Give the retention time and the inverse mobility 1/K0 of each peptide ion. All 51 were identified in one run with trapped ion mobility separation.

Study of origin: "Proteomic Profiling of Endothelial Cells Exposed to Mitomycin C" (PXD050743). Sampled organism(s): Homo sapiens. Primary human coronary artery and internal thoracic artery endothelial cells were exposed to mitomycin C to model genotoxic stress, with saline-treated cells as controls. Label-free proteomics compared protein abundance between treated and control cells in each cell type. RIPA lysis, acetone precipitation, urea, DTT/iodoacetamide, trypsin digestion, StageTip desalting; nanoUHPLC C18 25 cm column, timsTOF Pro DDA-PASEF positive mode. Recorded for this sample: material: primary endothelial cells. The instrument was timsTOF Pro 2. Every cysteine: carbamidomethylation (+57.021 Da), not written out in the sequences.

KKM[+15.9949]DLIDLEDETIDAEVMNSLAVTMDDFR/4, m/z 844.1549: 62.1 min, 1/K0 1.044
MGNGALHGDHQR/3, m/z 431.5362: 5.8 min, 1/K0 0.760
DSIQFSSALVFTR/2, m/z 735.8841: 50.5 min, 1/K0 1.016
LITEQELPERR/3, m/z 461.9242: 16.5 min, 1/K0 0.762
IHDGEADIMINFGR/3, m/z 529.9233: 36.0 min, 1/K0 0.806
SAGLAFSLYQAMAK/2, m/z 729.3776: 52.4 min, 1/K0 1.019
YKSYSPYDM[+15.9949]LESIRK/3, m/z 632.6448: 24.4 min, 1/K0 0.895
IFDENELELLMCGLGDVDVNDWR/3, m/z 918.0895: 63.1 min, 1/K0 1.128
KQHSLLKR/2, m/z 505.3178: 5.3 min, 1/K0 0.856
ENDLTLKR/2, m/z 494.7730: 10.3 min, 1/K0 0.844
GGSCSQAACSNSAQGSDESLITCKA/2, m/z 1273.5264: 18.1 min, 1/K0 1.260
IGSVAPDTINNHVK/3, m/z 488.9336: 15.5 min, 1/K0 0.792
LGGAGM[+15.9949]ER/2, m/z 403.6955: 5.9 min, 1/K0 0.753
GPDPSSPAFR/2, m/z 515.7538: 13.4 min, 1/K0 0.790
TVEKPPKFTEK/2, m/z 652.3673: 9.5 min, 1/K0 0.962
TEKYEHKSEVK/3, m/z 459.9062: 2.6 min, 1/K0 0.767
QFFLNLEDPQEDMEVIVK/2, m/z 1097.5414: 60.4 min, 1/K0 1.251
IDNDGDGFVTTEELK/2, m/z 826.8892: 28.4 min, 1/K0 1.055
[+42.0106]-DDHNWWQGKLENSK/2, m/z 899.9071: 24.8 min, 1/K0 1.095
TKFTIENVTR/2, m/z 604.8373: 19.4 min, 1/K0 0.934
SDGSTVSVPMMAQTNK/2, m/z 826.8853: 26.3 min, 1/K0 1.050
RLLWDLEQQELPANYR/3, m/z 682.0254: 45.5 min, 1/K0 0.898
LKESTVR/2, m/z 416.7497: 5.9 min, 1/K0 0.794
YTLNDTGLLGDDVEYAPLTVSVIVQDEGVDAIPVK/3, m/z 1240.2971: 62.2 min, 1/K0 1.364
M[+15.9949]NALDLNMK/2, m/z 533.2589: 23.4 min, 1/K0 0.876
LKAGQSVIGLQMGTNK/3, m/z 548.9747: 25.8 min, 1/K0 0.797
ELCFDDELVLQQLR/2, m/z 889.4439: 54.8 min, 1/K0 1.123
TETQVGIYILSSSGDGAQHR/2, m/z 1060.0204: 34.8 min, 1/K0 1.283
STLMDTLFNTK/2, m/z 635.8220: 49.1 min, 1/K0 0.944
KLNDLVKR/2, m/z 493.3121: 9.4 min, 1/K0 0.856
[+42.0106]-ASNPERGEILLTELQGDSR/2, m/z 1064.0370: 44.9 min, 1/K0 1.202
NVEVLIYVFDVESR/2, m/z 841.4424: 60.8 min, 1/K0 1.127
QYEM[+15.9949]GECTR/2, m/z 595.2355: 6.3 min, 1/K0 0.888
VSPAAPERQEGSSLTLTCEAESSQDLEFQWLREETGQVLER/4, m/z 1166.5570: 56.3 min, 1/K0 1.142
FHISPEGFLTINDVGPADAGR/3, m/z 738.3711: 51.7 min, 1/K0 0.869
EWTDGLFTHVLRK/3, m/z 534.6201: 41.3 min, 1/K0 0.836
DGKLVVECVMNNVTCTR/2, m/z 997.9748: 39.9 min, 1/K0 1.161
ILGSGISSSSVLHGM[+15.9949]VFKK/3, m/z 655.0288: 31.5 min, 1/K0 0.963
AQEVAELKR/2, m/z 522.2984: 8.8 min, 1/K0 0.879
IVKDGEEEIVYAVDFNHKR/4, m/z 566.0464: 29.8 min, 1/K0 0.849
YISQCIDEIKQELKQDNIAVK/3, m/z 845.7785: 44.9 min, 1/K0 1.035
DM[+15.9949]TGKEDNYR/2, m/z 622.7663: 5.8 min, 1/K0 0.908
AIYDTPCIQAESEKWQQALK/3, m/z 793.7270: 43.1 min, 1/K0 0.969
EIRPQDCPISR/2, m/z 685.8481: 11.6 min, 1/K0 0.977
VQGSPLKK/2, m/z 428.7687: 6.6 min, 1/K0 0.797
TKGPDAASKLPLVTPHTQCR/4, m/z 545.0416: 18.9 min, 1/K0 0.885
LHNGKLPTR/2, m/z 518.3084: 6.6 min, 1/K0 0.886
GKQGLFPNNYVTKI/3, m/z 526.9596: 35.7 min, 1/K0 0.792
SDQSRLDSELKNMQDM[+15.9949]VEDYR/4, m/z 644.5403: 38.1 min, 1/K0 0.873
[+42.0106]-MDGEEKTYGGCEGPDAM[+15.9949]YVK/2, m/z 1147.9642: 22.7 min, 1/K0 1.244
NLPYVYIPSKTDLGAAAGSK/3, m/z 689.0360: 40.6 min, 1/K0 0.971